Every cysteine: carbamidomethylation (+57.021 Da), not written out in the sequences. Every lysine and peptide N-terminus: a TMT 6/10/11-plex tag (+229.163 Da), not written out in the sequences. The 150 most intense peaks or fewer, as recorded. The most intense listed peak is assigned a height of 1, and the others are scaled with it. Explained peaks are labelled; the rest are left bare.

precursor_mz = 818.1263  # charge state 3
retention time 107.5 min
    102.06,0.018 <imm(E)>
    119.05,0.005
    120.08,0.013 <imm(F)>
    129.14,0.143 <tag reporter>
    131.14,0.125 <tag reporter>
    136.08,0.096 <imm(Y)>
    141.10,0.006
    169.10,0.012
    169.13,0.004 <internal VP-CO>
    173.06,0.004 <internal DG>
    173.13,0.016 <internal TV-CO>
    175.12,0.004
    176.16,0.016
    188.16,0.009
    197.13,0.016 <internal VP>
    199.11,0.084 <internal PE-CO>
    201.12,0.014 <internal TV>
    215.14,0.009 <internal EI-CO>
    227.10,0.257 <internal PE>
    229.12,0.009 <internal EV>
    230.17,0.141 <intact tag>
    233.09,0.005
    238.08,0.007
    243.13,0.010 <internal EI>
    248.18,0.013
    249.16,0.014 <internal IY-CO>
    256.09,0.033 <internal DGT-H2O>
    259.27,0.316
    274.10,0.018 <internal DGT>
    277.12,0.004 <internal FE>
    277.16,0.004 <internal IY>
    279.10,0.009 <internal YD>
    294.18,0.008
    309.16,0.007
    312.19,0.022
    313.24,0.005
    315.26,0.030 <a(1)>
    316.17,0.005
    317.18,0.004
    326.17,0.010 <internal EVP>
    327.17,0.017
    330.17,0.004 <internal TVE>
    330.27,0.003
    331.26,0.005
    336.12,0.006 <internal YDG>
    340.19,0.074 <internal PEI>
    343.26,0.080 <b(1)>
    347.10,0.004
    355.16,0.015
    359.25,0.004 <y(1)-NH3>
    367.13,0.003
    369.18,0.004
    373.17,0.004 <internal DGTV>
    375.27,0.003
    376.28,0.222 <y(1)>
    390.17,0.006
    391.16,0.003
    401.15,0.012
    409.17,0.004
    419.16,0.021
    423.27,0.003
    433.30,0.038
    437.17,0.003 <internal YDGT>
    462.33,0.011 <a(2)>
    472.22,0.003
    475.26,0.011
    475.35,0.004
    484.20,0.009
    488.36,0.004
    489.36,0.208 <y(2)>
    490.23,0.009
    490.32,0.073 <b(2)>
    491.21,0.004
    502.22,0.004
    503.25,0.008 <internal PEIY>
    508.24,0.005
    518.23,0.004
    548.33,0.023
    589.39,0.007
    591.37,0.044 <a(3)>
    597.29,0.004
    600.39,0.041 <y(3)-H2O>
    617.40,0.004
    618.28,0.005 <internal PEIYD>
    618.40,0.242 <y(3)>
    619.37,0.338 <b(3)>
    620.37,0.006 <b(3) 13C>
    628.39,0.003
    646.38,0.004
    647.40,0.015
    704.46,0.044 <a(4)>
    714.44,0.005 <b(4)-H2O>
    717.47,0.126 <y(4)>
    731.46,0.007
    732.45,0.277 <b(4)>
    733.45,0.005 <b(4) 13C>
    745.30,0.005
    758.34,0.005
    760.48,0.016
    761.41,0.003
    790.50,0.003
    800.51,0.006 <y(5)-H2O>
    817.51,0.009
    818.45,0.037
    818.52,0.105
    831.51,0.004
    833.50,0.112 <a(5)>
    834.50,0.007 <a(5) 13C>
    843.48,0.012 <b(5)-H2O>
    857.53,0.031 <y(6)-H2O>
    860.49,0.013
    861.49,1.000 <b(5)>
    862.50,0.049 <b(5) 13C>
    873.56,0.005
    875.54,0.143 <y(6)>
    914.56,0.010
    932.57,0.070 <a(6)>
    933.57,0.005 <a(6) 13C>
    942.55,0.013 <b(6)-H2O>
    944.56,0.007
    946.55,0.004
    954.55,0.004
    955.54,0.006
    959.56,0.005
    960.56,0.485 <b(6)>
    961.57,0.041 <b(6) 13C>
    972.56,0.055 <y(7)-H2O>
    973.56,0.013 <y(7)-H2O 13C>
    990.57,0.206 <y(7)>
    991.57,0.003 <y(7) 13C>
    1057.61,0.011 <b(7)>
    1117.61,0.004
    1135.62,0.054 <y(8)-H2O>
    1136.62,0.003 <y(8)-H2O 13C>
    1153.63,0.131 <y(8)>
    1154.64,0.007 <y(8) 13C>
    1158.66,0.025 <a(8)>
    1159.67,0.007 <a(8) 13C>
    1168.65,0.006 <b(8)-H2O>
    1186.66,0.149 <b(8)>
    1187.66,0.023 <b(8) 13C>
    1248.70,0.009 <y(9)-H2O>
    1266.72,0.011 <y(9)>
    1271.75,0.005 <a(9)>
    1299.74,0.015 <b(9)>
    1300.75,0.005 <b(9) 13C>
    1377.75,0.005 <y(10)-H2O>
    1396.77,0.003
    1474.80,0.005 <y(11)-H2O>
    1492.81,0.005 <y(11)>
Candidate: LFEIEVPEIYDGTVELK
ID confidence: very high, 99%
Chemical formula: C109[13C]8H184N20[15N]2O34; Matched intensity: 85%; Cleavages seen: 15 of 16; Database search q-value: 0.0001; Taxon: Bacillus subtilis; Precursor neutral mass: 2451.357 Da; Stretches of unproven order: G12-T13

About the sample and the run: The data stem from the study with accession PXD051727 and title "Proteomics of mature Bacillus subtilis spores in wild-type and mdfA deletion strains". The sample originates from Bacillus subtilis PY79. Recorded for this sample: strain: PY79; material: mature spores; extract: high pH reversed-phase peptide fraction; fraction: 4. Protease used: trypsin. Source instrument: Orbitrap Fusion.